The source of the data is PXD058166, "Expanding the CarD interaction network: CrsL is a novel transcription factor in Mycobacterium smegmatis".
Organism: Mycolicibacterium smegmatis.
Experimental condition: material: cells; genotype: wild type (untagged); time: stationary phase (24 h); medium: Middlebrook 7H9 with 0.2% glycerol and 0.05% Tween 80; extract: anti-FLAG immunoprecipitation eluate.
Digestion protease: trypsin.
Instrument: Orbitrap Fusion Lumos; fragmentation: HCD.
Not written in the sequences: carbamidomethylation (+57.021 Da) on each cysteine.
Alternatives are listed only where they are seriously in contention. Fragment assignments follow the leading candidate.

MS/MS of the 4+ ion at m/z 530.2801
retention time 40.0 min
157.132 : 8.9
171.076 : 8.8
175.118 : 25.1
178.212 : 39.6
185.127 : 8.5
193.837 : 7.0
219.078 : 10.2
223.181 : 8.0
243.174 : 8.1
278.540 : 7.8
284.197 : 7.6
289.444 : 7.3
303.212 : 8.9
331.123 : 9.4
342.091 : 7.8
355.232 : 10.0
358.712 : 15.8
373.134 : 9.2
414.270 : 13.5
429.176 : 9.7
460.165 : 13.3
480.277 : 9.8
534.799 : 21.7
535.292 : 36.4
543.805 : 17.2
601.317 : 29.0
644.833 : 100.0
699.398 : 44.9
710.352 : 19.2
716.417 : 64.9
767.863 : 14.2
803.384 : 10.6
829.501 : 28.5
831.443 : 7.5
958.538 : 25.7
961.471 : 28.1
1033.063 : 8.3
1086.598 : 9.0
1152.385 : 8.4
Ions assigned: {"y1 +R": 175.118, "y2 +K": 303.212, "y5 +WNL": 716.417, "y5++": 358.712, "y6 +I": 829.501, "y7 +E": 958.538, "y8 +Q": 1086.598, "y8++": 543.805, "y9++ +D": 601.317, "y10++ +S": 644.833, "y11++ +M": 710.352, "y12++ +D": 767.863, "y13++ +A": 803.384, "b4": 414.270, "b7 +VAD": 699.398, "y8-H2O++": 534.799, "y8-NH3++": 535.292, "int AL-CO": 157.132, "int AL": 185.127, "int MS": 219.078, "int ALV": 284.197, "int SDQ": 331.123, "int ALVA": 355.232, "int DQE": 373.134, "int SDQE": 460.165}
First choice: TKALVADMSDQEIWNLKR [almost certain]
Calculated mass: 2117.0939 Da | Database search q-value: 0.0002 | Source protein: Pyruvate dehydrogenase E1 component (aceE, A0R0B0) | Precursor neutral mass: 2117.091 Da